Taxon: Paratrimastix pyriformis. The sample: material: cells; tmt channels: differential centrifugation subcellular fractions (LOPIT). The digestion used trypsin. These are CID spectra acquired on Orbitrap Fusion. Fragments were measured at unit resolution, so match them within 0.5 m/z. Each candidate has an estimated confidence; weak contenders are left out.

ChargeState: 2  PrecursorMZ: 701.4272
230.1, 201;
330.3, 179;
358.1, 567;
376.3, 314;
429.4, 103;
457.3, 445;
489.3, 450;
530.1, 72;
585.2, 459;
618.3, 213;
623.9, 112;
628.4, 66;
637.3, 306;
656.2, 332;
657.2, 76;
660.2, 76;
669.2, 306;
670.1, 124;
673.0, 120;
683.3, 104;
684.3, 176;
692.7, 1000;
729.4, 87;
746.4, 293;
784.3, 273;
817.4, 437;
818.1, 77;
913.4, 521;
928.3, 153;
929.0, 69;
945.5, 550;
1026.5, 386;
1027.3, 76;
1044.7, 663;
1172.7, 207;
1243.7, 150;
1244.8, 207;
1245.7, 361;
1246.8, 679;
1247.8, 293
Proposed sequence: [+229.1629]-QVQAQELK[+229.1629]
Match probability: 99%
Elemental formula: C56[13C]8H110N14[15N]2O18
Precursor mass error: +0.4 ppm
Backbone bonds with an ion: 7 of 7
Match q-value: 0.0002
Protein match: RNA-binding protein msa1 (PAPYR_9387, A0ABQ8UE46)
Protein positions: 140-147
Species: Paratrimastix pyriformis
Precursor neutral mass: 1400.840 Da
Fragment assignments: [(330.3, "a1"), (358.1, "b1"), (376.3, "y1"), (457.3, "b2"), (489.3, "y2"), (585.2, "b3"), (618.3, "y3"), (628.4, "a4"), (656.2, "b4"), (657.2, "b4 13C"), (692.7, "prec-H2O^2+"), (729.4, "y4-NH3"), (746.4, "y4"), (784.3, "b5"), (817.4, "y5"), (913.4, "b6"), (928.3, "y6-NH3"), (945.5, "y6"), (1026.5, "b7"), (1027.3, "b7 13C"), (1044.7, "y7")]